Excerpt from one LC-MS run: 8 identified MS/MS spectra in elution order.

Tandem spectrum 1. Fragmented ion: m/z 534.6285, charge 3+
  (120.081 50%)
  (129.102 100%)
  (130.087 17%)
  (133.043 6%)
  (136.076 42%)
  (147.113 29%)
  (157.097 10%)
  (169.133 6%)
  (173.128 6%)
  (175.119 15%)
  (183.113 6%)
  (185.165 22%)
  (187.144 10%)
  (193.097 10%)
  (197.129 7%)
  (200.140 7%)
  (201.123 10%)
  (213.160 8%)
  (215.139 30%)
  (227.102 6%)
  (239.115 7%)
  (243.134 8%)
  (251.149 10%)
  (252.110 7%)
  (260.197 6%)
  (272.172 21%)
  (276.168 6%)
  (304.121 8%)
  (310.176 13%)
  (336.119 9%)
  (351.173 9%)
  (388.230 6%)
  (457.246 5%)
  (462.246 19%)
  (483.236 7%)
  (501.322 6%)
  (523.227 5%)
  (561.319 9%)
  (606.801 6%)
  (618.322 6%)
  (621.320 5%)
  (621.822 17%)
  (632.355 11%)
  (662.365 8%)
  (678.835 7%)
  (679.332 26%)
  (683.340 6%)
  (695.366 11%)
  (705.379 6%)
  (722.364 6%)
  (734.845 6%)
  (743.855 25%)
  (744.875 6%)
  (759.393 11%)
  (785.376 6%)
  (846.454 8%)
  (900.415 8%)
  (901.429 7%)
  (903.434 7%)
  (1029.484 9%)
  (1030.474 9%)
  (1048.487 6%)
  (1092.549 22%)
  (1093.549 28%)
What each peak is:
- 129.102: y1-H2O+
- 120.081: immonium F
- 147.113: y1+
- 185.165: a2+
- 130.087: y1-NH3+
- 695.366: y12++
- 213.160: b2+
- 260.197: y2+
- 457.246: b4-H2O+
Candidates, best first:
* IVFDSPVKTEPELK, probability 0.90
Modifications: none | Precursor error: -4.7 ppm | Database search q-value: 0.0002

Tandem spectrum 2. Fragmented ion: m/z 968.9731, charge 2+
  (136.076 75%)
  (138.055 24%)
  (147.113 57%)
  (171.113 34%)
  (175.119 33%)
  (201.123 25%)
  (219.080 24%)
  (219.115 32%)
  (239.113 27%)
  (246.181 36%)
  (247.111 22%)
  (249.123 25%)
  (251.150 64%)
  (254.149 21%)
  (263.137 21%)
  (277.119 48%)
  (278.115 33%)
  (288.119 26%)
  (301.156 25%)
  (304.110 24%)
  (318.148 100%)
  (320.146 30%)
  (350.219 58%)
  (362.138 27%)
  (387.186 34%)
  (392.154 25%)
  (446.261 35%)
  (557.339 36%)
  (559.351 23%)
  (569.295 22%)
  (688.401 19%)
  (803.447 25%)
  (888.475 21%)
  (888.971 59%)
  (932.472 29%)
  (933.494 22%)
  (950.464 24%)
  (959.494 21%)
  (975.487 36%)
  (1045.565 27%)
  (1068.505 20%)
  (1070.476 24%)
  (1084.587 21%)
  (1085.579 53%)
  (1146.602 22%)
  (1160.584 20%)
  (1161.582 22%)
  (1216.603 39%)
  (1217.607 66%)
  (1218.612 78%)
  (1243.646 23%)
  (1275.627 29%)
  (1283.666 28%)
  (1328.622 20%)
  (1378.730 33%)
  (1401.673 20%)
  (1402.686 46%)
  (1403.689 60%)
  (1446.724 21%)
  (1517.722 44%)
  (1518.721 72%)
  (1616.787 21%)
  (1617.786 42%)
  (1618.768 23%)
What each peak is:
- 136.076: immonium Y
- 147.113: y1+
- 278.115: b2+
- 1283.666: y11+
- 392.154: b3+
- 1146.602: y10+
- 1446.724: y12+
Candidates, best first:
* YNNVYHYATLYSTSLK, probability 0.90
Modifications: none | Precursor error: -2.6 ppm | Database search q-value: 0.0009

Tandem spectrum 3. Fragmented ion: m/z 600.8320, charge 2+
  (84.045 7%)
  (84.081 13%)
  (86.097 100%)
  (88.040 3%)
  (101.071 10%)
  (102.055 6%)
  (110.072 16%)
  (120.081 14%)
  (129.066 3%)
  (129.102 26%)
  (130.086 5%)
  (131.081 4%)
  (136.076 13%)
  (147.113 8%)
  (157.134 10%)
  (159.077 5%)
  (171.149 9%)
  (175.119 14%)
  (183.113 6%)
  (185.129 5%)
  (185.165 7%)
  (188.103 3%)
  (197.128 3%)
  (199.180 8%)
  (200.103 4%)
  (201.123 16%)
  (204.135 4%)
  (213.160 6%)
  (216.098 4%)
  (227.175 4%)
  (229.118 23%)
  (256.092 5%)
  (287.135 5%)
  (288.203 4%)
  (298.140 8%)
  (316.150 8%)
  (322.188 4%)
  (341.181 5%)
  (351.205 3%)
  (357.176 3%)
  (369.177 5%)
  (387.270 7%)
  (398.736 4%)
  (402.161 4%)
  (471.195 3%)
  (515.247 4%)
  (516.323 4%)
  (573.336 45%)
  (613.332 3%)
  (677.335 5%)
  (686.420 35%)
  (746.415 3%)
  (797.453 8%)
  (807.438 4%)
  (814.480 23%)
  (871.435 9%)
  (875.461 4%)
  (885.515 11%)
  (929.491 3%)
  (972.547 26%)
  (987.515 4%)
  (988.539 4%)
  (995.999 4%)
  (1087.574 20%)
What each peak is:
- 86.097: immonium L/I
- 573.336: y5+
- 686.420: y6+
- 972.547: y9+
- 814.480: y7+
- 229.118: b2+
- 1087.574: y10+
- 201.123: a2+
- 175.119: y1+
- 885.515: y8+
- 101.071: immonium Q
- 316.150: b3+
- 797.453: y7-NH3+
- 298.140: b3-H2O+
- 387.270: y3+
- 84.045: immonium E-H2O
- 185.165: int. VL-CO
- 213.160: int. VL
- 102.055: immonium E
- 369.177: b4-H2O+
- 159.077: int. SA
- 287.135: int. SAQ
- 200.103: int. AQ
- 288.203: y2+
- 515.247: b5+
- 131.081: int. SA-CO
- 402.161: int. DSAQ
- 398.736: y7-H2O++
- 88.040: immonium D
Candidates, best first:
* IDSAQLGEVLR, probability 0.99
Modifications: none | Precursor error: -1.3 ppm | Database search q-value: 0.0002

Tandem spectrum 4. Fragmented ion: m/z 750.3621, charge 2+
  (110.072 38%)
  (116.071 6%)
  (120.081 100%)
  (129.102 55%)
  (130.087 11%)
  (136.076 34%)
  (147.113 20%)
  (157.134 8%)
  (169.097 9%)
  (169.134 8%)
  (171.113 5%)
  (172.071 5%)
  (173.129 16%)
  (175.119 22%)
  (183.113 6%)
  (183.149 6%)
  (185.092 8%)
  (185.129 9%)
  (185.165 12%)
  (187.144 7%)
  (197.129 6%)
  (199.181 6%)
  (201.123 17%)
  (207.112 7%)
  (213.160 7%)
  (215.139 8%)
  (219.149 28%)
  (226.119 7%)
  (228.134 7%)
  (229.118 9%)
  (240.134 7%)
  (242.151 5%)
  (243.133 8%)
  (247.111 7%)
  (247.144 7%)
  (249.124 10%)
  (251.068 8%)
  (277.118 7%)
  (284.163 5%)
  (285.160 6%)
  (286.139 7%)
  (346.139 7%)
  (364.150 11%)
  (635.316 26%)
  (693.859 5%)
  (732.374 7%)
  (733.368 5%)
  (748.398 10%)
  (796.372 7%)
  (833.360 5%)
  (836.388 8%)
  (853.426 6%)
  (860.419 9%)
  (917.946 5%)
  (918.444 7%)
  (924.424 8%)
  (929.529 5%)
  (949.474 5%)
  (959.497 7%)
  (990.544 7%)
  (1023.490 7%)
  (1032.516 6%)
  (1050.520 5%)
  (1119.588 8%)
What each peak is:
- 120.081: immonium F
- 175.119: y1+
- 364.150: b3+
- 249.124: b2+
- 924.424: y7+
- 959.497: y8-CH4SO+
- 1023.490: y8+
- 346.139: b3-H2O+
- 796.372: y6+
Candidates, best first:
* FTDIVQFTEM(+15.99)PR, probability 0.99
Modifications: oxidation on M10 | Precursor error: -2.0 ppm | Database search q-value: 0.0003

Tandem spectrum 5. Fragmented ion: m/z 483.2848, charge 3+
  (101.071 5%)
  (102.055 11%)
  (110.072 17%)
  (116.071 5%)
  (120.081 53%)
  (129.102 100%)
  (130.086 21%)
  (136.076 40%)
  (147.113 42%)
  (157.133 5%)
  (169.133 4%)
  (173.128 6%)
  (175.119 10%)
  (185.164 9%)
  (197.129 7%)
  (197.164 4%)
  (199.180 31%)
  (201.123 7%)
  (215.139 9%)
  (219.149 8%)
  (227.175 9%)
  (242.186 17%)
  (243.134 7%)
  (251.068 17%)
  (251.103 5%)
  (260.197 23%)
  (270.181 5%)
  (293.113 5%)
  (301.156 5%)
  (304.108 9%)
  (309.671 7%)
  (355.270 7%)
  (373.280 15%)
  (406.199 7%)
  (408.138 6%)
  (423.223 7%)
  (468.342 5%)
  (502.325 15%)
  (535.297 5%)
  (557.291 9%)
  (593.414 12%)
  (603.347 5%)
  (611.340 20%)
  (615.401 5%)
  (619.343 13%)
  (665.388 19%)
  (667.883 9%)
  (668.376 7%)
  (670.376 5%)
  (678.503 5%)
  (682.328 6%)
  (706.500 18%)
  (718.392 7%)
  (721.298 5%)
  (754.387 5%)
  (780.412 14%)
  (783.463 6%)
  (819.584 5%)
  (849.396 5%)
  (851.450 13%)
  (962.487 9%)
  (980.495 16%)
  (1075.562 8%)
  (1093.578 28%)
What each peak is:
- 129.102: y1-H2O+
- 147.113: y1+
- 136.076: immonium Y
- 199.180: a2+
- 1093.578: y9+
- 260.197: y2+
- 130.086: y1-NH3+
- 611.340: y10++
- 665.388: y5+
- 242.186: y2-H2O+
- 980.495: y8+
- 373.280: y3+
- 502.325: y4+
- 780.412: y6+
- 851.450: y7+
- 102.055: immonium E
- 227.175: b2+
- 962.487: y8-H2O+
- 215.139: int. LE-CO
- 667.883: y11++
- 1075.562: b9+
- 406.199: int. YEL
- 355.270: b3+
- 243.134: int. LE
- 408.138: int. DYE
- 783.463: b7+
- 293.113: int. YE
- 169.133: b3-H2O++
Candidates, best first:
* LLKLEADYELLK, probability 0.99
Modifications: none | Precursor error: -0.6 ppm | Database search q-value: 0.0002

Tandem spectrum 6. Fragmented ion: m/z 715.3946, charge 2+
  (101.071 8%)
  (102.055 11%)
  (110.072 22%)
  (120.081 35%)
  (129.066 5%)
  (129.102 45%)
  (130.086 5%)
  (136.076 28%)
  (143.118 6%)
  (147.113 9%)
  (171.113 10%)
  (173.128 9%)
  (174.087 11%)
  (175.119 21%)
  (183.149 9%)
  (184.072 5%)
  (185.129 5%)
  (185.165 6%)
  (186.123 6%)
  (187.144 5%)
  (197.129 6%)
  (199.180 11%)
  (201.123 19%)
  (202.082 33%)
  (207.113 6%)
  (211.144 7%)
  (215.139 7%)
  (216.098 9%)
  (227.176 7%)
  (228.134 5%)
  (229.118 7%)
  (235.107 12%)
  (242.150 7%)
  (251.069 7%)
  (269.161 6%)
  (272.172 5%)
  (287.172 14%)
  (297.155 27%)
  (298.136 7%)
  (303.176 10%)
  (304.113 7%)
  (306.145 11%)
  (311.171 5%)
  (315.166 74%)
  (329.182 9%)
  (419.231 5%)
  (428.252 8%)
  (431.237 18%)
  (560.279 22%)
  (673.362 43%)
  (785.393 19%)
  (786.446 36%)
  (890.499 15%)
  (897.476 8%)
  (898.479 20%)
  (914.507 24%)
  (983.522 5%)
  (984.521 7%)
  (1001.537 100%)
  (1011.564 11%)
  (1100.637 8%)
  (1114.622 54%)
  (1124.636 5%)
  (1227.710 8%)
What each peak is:
- 136.076: immonium Y
- 175.119: y1+
- 898.479: y8+
- 785.393: y7+
- 235.107: b2+
- 306.145: b3+
- 1011.564: y9+
- 207.113: a2+
- 419.231: b4+
Candidates, best first:
* YAALLIGVAYGYR, probability 0.90
Modifications: none | Precursor error: -1.3 ppm | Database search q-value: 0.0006
Likely co-fragmented peptide: NSLLSQILEQGAR, charge 2, m/z 714.89; its peaks: b2+ 202.082, y3+ 303.176, b3+ 315.166, b4+ 428.252, y4+ 431.237, y5+ 560.279, y6+ 673.362, y7+ 786.446, y8+ 914.507, y9+ 1001.537, y10+ 1114.622, y11+ 1227.710

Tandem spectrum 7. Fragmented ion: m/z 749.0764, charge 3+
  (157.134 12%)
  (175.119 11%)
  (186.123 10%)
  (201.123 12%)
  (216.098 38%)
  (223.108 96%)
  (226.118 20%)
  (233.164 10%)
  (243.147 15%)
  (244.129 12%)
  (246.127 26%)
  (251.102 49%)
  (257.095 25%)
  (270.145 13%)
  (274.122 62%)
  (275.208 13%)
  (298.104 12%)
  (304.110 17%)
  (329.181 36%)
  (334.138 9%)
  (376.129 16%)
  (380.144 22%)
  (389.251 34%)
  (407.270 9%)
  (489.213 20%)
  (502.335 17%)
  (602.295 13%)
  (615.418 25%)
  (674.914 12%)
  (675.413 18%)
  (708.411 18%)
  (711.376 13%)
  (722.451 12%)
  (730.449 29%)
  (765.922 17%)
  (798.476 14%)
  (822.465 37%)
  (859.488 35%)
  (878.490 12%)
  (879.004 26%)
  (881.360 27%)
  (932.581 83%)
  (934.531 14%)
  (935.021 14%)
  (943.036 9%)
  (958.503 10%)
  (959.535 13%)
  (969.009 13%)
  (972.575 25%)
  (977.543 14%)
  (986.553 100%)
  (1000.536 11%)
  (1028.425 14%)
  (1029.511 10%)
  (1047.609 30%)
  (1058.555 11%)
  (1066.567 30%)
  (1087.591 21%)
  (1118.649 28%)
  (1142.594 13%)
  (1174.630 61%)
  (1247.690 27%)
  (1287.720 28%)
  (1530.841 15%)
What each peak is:
- 986.553: y17++
- 274.122: b2+
- 1174.630: y10+
- 216.098: int. SQ
- 822.465: y14++
- 329.181: int. SQI
- 859.488: y7+
- 389.251: y3+
- 1066.567: y18++
- 730.449: y6+
- 1287.720: y11+
- 879.004: y15++
- 246.127: a2+
- 615.418: y5+
- 972.575: y8+
- 1087.591: y9+
- 489.213: b4+
- 708.411: y12++
- 765.922: y13++
- 502.335: y4+
- 376.129: int. C(+57.02)SQ
- 243.147: int. NK
- 1530.841: y13+
- 977.543: y17-H2O++
- 934.531: y16-NH3++
- 711.376: y18+++
- 602.295: b5+
- 275.208: y2+
- 244.129: int. DK
- 201.123: int. LS
- 958.503: b8+
- 943.036: y16++
Candidates, best first:
* LC(+57.02)SQILDKLSDLEDLINKK, probability 0.99
Modifications: carbamidomethylation on C2 | Precursor error: +1.7 ppm | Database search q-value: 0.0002

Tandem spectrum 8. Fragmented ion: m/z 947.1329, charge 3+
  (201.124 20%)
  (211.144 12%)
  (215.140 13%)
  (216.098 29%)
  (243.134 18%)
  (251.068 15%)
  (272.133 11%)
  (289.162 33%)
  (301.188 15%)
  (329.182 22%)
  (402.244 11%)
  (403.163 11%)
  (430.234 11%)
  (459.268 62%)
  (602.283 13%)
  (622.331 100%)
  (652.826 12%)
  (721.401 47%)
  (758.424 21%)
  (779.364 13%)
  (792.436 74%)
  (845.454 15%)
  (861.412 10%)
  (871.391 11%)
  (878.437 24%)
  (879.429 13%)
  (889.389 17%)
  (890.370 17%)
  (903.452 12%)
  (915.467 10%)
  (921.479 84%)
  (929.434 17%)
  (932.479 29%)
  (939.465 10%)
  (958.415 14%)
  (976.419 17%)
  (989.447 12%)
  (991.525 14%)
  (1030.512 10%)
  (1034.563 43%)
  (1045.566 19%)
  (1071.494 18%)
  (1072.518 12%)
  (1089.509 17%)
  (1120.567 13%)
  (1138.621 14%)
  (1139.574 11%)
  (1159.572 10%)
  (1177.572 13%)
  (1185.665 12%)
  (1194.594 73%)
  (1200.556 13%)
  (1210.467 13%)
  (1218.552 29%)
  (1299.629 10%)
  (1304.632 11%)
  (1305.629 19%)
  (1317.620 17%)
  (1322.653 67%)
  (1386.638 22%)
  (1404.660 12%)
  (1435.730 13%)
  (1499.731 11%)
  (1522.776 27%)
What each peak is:
- 622.331: y5+
- 921.479: y8+
- 792.436: y7+
- 1194.594: y10+
- 1322.653: y11+
- 459.268: y4+
- 721.401: y6+
- 1034.563: y9+
- 289.162: y2+
- 932.479: y16++
- 216.098: b3+
- 1218.552: b13+
- 1522.776: y13+
- 1386.638: b15-H2O+
- 329.182: b4+
- 201.124: int. SL
- 1305.629: y11-NH3+
- 1071.494: b12-H2O+
- 243.134: int. LE
- 1089.509: b12+
- 889.389: b10+
- 976.419: b11+
- 1317.620: b14+
- 301.188: a4+
- 958.415: b11-H2O+
- 1435.730: y12+
- 215.140: int. IT
- 602.283: b7+
- 1177.572: y10-NH3+
- 652.826: y11-H2O++
- 1404.660: b15+
- 1499.731: b16-H2O+
- 430.234: b5+
- 403.163: int. C(+57.02)LE
- 272.133: y2-NH3+
- 402.244: y3+
- 1304.632: y11-H2O+
Candidates, best first:
* SGAITGDSAESLEVSIQC(+57.02)LEAVYGINR, probability 0.99
Modifications: carbamidomethylation on C18 | Precursor error: +2.2 ppm | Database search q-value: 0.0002

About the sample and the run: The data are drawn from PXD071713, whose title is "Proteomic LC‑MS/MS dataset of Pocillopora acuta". Derived from Pocillopora acuta. Conditions of this sample: material: whole larvae (pool of 10); time: planula larva. Enzyme: trypsin. The mass spectrometer used was Q Exactive HF, with HCD as the fragmentation method.